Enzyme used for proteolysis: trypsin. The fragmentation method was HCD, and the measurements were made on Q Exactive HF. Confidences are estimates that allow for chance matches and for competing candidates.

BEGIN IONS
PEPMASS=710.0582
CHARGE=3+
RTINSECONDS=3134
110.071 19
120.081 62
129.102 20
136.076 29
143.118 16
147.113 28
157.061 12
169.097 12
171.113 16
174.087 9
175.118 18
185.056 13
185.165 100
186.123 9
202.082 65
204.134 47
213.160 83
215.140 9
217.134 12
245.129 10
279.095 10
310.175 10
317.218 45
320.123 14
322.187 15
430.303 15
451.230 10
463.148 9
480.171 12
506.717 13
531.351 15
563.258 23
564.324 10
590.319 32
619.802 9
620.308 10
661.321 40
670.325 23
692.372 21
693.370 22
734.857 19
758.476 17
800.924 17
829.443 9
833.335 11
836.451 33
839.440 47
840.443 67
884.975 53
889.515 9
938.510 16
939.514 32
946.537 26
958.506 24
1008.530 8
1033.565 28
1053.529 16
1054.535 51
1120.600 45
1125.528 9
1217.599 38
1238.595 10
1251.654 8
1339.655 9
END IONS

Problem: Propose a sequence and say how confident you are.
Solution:
1. IVFPAAEDREQDLITIIGK: 0.99

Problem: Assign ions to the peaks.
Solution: 147.113 (y1) | 204.134 (y2) | 317.218 (y3) | 430.303 (y4) | 531.351 (y5) | 800.924 (y14++) | 836.451 (y15++) | 884.975 (y16++) | 590.319 (y16+++) | 958.506 (y17++) | 213.160 (b2) | 129.102 (y1-H2O) | 186.123 (y2-H2O) | 692.372 (y12-NH3++) | 620.308 (b11-NH3++) | 185.165 (a2) | 120.081 (immonium F)
Further peaks fit a co-eluting peptide: SNYDVFQLEFR (2+), giving 175.118 (y1) | 202.082 (b2) | 322.187 (y2) | 451.230 (y3) | 480.171 (b4) | 839.440 (y6) | 938.510 (y7) | 1053.529 (y8)